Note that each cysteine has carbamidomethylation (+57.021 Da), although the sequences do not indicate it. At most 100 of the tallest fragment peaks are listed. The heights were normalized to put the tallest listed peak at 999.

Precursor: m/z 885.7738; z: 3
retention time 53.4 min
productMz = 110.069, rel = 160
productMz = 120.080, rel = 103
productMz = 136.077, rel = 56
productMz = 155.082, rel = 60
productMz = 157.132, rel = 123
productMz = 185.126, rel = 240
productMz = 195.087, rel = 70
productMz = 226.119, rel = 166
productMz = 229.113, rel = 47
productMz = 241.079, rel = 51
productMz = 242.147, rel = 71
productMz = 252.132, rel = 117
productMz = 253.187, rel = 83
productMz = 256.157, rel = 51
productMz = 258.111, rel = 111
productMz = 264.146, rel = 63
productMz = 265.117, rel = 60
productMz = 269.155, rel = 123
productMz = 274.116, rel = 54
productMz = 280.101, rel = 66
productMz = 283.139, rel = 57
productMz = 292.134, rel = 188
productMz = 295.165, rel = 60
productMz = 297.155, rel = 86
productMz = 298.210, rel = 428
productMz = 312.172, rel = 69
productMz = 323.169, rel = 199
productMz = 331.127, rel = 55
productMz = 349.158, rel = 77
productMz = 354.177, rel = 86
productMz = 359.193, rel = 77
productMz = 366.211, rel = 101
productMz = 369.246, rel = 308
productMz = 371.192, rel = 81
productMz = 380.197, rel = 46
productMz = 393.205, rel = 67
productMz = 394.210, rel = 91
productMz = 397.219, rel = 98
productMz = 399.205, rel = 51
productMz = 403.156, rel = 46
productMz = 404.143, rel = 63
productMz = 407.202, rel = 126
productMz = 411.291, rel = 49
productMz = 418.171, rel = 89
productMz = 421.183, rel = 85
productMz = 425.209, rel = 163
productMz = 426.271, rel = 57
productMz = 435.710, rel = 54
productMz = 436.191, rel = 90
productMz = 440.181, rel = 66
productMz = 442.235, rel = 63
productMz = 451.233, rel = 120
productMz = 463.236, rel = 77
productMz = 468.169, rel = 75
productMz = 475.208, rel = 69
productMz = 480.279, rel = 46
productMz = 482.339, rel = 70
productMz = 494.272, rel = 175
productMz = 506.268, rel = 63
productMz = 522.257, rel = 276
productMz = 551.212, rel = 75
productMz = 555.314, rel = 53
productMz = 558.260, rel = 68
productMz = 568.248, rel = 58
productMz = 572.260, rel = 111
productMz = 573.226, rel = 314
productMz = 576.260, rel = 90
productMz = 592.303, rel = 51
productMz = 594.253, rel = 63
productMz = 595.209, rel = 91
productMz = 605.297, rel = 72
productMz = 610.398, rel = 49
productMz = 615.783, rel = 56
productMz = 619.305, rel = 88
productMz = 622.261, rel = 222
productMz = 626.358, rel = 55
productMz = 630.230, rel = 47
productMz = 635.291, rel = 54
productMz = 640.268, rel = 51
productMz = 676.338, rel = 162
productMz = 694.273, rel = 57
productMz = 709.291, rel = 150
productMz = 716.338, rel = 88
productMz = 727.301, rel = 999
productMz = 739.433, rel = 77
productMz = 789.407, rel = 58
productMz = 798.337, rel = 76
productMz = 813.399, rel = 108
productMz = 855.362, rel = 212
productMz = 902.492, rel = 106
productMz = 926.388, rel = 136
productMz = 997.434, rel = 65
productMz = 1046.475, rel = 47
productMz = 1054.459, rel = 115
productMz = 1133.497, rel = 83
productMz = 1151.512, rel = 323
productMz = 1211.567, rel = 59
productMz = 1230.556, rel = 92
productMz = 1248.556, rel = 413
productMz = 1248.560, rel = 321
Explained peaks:
573.226 → y6
727.301 → y8 +PG
798.337 → y9 +A
855.362 → y10 +G
926.388 → y11 +A
997.434 → y12 +A
1054.459 → y13 +G
1151.512 → y14 +P
576.260 → y14^2+
1248.560 → y15 +P
185.126 → b2 +AL
298.210 → b3 +L
369.246 → b4 +A
482.339 → b5 +L
610.398 → b6 +Q
739.433 → b7 +E
902.492 → b8 +Y
709.291 → y8-H2O
1133.497 → y14-H2O
1230.556 → y15-H2O
615.783 → y15-H2O^2+
157.132 → a2
155.082 → int PG
195.087 → int GH
226.119 → int PGA
252.132 → int PPG
283.139 → int GAPG
297.155 → int PGAA
323.169 → int PPGA
331.127 → int GSGE
354.177 → int PGAAG
359.193 → int GSLT
371.192 → int LQE
394.210 → int PPGAA
426.271 → int LALQ
436.191 → int PGHGS
440.181 → int EYF
451.233 → int PPGAAG
110.069 → immonium H
120.080 → immonium F
136.077 → immonium Y
Best candidate: ALLALQEYFGSLTPPGAAGAPGHGSGES 0.99
Modifications: none; Molecular formula: C118H179N31O39; Calculated mass: 2654.2976 Da; Precursor error: +0.7 ppm; Explained intensity: 54%; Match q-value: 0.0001; Source protein: Inosine triphosphate pyrophosphatase (ITPA, G1SL03); Precursor neutral mass: 2654.300 Da

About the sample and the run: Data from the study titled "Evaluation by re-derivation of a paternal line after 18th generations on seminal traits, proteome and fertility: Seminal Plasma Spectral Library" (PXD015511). Organism of origin: Oryctolagus cuniculus. The sample: strain: paternal line R; material: seminal plasma; extract: 1D SDS-PAGE gel slices, in-gel trypsin digest. Enzyme used for proteolysis: trypsin. Instrument used: TripleTOF 5600.